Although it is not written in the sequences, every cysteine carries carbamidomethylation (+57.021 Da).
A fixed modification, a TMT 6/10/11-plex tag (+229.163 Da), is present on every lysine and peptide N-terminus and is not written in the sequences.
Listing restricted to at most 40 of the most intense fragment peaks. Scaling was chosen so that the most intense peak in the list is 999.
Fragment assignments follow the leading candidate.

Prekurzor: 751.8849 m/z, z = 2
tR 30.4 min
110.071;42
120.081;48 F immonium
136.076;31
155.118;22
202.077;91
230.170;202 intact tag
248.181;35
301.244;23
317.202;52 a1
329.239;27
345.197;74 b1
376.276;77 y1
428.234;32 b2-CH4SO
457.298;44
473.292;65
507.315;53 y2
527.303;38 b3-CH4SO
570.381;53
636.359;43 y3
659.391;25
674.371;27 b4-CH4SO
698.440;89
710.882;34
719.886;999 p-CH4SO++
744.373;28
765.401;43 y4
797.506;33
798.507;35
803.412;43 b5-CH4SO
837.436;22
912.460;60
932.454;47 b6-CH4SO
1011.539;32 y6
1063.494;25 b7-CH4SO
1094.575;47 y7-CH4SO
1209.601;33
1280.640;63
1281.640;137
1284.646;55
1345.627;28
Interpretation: DM(ox)VFEEMK
Probability: 0.99
Mods: oxidation on M2
Explained intensity: 64%
Cleavages seen: 6 of 7
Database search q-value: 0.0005
Precursor neutral mass: 1501.755 Da
Order not fixed by the main ion series: V3-F4

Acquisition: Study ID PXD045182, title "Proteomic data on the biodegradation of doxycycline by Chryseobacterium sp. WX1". Sampled organism(s): Chryseobacterium sp. P567. Recorded for this sample: strain: WX1; material: cells; time: 24 h; medium: doxycycline degradation medium. The proteins had been digested by trypsin. Precursors were fragmented using HCD; instrument: Orbitrap Exploris 480.